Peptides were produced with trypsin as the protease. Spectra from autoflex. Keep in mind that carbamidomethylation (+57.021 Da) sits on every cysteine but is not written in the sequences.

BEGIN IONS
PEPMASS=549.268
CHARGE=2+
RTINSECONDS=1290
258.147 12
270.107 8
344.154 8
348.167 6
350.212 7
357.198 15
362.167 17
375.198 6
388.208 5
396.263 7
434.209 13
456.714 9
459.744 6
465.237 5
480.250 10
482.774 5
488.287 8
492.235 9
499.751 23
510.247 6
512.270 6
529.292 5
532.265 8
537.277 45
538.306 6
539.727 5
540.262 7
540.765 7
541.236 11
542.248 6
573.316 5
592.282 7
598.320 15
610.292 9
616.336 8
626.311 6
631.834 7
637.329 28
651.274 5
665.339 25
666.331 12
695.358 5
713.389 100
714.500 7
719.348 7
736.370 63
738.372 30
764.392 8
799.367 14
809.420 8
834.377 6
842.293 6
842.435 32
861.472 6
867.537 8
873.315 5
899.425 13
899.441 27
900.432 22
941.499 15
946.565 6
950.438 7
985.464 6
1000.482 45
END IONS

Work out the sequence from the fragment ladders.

The precursor has m/z 549.268 and charge 2+, which gives a neutral mass of 1096.521 Da.

Stepping through the y ions from the C-terminus, beginning from water plus a proton (19.018):
y? 480.250: +461.232 = a stretch of undetermined residues
y? 537.277: +57.027 = G
y? 665.339: +128.062 = Q
y? 736.370: +71.031 = A
y? 899.441: +163.071 = Y
y? 1000.482: +101.041 = T
From the last y ion up to MH+: 97.05 = P

Result: PTYAQG[461.232], incomplete where a mass is shown.

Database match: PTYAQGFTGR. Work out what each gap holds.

Gap 461.232 -> FTGR (461.239)
Calculated mass 1096.530 Da; observed 1096.521 Da.

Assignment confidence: 99%
Ions assigned: 736.370 -> y7; 1000.482 -> y9; 537.277 -> y5; 899.441 -> y8; 665.339 -> y6; 362.167 -> b3; 480.250 -> y4; 492.235 -> y9-NH3++; 344.154 -> b3-H2O; 719.348 -> y7-NH3; 540.765 -> precursor-NH3++; 540.262 -> precursor-H2O++